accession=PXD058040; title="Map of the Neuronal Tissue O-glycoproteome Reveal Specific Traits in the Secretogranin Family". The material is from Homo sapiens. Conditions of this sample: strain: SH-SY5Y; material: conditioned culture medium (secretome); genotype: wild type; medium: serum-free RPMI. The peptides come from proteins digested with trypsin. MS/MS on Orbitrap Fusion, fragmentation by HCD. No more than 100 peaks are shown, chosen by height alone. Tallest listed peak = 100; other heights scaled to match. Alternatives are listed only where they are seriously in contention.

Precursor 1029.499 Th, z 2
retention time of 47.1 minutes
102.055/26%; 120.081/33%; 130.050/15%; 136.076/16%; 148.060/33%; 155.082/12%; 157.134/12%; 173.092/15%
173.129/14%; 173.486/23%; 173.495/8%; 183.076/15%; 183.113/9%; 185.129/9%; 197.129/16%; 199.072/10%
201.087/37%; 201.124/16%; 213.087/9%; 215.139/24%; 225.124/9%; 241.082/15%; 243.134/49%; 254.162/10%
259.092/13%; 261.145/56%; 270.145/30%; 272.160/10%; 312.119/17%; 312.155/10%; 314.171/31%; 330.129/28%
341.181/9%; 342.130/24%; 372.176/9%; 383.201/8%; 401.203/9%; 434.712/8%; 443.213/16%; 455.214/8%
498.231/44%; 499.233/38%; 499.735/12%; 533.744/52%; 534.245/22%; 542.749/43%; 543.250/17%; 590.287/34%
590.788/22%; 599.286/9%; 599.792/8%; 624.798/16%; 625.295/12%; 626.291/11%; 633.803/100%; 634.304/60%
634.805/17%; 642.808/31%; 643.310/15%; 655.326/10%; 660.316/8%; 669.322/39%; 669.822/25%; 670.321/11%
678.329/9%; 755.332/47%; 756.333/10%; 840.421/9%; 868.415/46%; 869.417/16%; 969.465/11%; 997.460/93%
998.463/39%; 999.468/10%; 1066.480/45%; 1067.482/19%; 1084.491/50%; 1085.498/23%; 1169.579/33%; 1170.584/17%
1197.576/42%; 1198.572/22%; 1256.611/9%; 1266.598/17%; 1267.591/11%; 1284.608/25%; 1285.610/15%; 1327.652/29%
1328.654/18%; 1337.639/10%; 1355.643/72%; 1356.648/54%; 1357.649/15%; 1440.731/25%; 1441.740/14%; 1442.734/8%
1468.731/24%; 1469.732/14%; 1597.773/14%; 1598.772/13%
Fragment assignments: 148.06: y1 +E, 261.15: y2 +L, 254.16: b2 +RP, 383.20: b3 +E, 498.23: b4 +D, 755.33: b6 +QE, 868.42: b7 +L, 997.46: b8 +E, 1084.49: b9 +S, 542.75: b9++, 1197.58: b10 +L, 599.29: b10++, 1284.61: b11 +S, 642.81: b11++, 1355.64: b12 +A, 678.33: b12++, 1468.73: b13 +I, 1597.77: b14 +E, 130.05: y1-H2O, 243.13: y2-H2O, 372.18: y3-H2O, 443.21: y4-H2O, 1066.48: b9-H2O, 533.74: b9-H2O++, 590.29: b10-H2O++, 1266.60: b11-H2O, 633.80: b11-H2O++, 1337.64: b12-H2O, 669.32: b12-H2O++, 840.42: a7, 969.47: a8, 1169.58: a10, 1256.61: a11, 1327.65: a12, 1440.73: a13, 157.13: int AI-CO, 173.09: int EA-CO, 173.13: int SL-CO, 183.08: int EA-H2O, 183.11: int SL-H2O, 185.13: int AI, 201.09: int EA, 201.12: int SL, 272.16: int LSA, 312.12: int EAE-H2O, 314.17: int AIE, 330.13: int EAE, 342.13: int PED, 401.20: int SAIE, 102.06: immonium E, 534.25: b9-H2O++ 13C, 543.25: b9++ 13C, 590.79: b10-H2O++ 13C, 599.79: b10++ 13C, 634.30: b11-H2O++ 13C, 634.81: b11-H2O++ 13C2, 643.31: b11++ 13C, 669.82: b12-H2O++ 13C, 670.32: b12-H2O++ 13C2, 756.33: b6 13C, 869.42: b7 13C, 998.46: b8 13C, 999.47: b8 13C2, 1067.48: b9-H2O 13C, 1085.50: b9 13C, 1170.58: a10 13C, 1198.57: b10 13C, 1267.59: b11-H2O 13C, 1285.61: b11 13C, 1328.65: a12 13C, 1356.65: b12 13C, 1357.65: b12 13C2, 1441.74: a13 13C, 1442.73: a13 13C2, 1469.73: b13 13C, 1598.77: b14 13C
Ranked matches:
  RPEDQELESLSAIEAELE	secure, 99%
Mods: none
Matched intensity: 84%
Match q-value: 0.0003
Source protein: Chromogranin-A (CHGA, P10645)
Order not fixed by the main ion series: R1-P2, Q5-E6, A15-E16